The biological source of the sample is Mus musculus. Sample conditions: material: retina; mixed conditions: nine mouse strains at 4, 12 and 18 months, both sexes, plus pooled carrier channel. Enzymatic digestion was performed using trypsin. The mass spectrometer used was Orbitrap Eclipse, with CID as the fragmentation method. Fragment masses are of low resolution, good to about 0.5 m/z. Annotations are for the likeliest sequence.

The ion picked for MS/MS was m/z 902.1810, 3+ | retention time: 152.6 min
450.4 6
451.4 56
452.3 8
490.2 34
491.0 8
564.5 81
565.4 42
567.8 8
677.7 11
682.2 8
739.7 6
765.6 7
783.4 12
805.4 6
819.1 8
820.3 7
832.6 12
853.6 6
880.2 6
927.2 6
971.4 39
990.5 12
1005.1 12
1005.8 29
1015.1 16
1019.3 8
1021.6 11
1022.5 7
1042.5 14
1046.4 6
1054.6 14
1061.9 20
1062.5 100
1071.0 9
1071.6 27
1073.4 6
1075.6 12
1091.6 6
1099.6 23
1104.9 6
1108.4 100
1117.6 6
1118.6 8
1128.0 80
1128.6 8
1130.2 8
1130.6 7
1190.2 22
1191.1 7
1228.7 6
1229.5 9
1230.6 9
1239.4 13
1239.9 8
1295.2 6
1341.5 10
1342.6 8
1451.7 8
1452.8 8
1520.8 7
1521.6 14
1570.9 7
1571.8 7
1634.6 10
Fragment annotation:
451.4 y(1)
564.5 y(2)
1021.6 y(6)
567.8 y(7)^2
1108.4 y(18)^2
1239.4 y(20)^2
490.2 b(4)
783.4 b(7)
1042.5 b(10)
1228.7 b(12)
1570.9 b(15)
971.4 b(18)^2
1071.6 b(20)^2
1128.0 b(21)^2
1117.6 y(7)-NH3
1062.5 b(20)-H2O^2
1118.6 b(21)-H2O^2
1099.6 y(18)-NH3^2 or y(18)-H2O^2
452.3 y(1) iso1
1022.5 y(6) iso1
1571.8 b(15) iso1
Hits: {"VQVYPPVGAMSVLTQLQESLLK(+304.21)": "99%"}
Chemical formula: C117[13C]7H207N27[15N]2O35S
Calculated mass: 2703.5206 Da
Explained intensity: 59%
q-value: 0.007
Neutral mass: 2703.521 Da
Order not shown by the fragments: V1-Q2, V3-Y4, P5-V7, G8-M10, S11-V12, L13-Q15, Q17-E18, S19-L20